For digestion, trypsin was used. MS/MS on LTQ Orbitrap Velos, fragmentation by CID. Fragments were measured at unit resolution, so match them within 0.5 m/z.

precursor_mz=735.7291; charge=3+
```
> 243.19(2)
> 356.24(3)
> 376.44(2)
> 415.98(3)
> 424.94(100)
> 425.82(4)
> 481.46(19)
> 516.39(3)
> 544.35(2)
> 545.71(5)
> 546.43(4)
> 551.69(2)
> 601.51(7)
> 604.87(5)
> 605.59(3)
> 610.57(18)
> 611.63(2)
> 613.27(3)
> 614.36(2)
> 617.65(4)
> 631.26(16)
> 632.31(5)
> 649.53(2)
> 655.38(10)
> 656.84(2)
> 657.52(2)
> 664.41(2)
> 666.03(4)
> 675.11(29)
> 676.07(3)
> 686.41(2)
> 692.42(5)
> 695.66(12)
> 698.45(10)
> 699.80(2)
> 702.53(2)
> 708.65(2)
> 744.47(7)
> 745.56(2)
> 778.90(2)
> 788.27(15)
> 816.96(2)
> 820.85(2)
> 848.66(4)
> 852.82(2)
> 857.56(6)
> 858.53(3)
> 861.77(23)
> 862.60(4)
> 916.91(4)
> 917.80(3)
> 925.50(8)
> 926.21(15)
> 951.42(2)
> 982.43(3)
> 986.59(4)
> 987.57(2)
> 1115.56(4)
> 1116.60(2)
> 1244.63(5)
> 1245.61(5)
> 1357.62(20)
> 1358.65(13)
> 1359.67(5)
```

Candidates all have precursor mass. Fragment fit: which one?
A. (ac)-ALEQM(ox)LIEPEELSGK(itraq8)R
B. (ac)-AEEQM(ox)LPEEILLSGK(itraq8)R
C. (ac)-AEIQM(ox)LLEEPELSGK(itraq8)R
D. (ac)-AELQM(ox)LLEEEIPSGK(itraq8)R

Pick D, (ac)-AELQM(ox)LLEEEIPSGK(itraq8)R. Matched b and y fragment ions: 12 for A, 11 for B, 16 for C and 21 for D.

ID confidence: confident
Peak identities: {"b2": 243.19, "b3": 356.24, "y5++": 424.94, "y6++": 481.46, "y8++": 610.57, "b5-H2O": 613.27, "b5": 631.26, "b5 M+1": 632.31, "y14+++": 655.38, "y9++": 675.11, "y15+++": 698.45, "b6": 744.47, "b6 M+1": 745.56, "y11++": 788.27, "y5": 848.66, "b7": 857.56, "b7 M+1": 858.53, "y12++": 861.77, "y13++": 925.50, "y14++": 982.43, "b8": 986.59, "b8 M+1": 987.57, "b9": 1115.56, "b9 M+1": 1116.60, "b10": 1244.63, "b11": 1357.62, "b11 M+1": 1358.65}